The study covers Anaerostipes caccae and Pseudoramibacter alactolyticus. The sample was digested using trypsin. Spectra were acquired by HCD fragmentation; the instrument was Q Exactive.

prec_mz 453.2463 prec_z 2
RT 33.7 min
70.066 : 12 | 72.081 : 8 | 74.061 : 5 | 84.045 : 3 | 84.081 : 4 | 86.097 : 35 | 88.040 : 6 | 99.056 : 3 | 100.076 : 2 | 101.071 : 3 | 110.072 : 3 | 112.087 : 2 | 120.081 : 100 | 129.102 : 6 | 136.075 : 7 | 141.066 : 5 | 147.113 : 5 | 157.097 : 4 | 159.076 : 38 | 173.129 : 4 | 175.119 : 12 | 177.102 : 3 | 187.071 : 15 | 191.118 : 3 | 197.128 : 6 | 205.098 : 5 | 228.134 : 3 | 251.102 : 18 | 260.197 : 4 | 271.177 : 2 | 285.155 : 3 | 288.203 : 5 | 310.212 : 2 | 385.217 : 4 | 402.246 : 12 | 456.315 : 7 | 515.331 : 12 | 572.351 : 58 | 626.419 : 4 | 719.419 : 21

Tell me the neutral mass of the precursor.
The neutral mass is 904.478 Da, from (m/z − 1.00728) × 2.

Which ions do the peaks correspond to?
175.119 [y1 +R], 288.203 [y2 +L], 402.246 [y3 +N], 515.331 [y4 +I], 572.351 [y5 +G], 719.419 [y6 +F], 187.071 [b2 +DA], 271.177 [y2-NH3], 385.217 [y3-NH3], 88.040 [a1], 159.076 [a2], 177.102 [internal FG-CO], 205.098 [internal FG], 228.134 [internal IN], 285.155 [internal GIN], 86.097 [immonium L/I], 112.087 [immonium R-NH3], 120.081 [immonium F]

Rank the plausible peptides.
DAFGINLR
Probability correct: 0.99

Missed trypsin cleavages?
No, none.

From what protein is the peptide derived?
Dehydratase small subunit (HMP0721_1965, E6MIY0, Pseudoramibacter alactolyticus), residues 96 to 103.